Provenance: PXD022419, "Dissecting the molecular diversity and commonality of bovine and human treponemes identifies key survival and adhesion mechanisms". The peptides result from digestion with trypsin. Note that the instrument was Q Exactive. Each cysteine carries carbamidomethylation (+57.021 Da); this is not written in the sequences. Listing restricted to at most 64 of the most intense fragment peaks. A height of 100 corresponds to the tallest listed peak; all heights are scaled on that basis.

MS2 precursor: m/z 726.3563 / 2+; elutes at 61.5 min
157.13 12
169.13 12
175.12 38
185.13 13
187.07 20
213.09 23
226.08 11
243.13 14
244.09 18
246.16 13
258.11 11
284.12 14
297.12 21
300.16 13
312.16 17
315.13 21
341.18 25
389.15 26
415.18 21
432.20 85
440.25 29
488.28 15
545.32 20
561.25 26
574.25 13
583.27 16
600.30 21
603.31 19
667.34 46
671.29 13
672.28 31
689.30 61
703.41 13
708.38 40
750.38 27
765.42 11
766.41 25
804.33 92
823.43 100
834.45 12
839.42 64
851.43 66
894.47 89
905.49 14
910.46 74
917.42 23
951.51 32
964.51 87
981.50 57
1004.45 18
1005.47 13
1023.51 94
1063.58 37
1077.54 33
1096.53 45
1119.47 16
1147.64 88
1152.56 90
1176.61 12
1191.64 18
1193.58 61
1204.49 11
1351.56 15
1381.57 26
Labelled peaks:
y1+	175.12
b2+	187.07
internal EAG	258.11
b3+	300.16
y5+	667.34
y6+	766.41
y7+	823.43
y8+	894.47
y9+	1023.51
y10+	1152.56
Proposed peptide: DALEEAGVYLTDR - 0.99
Modifications: none
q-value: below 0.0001
Measured neutral mass: 1450.698 Da
Likely co-fragmented peptide: ENALYPDKVPVSVYDNLIK, charge 3, m/z 726.39; its peaks: b2+ 244.09, b3+ 315.13, y6+ 765.42, y8+ 951.51, y10+ 1147.64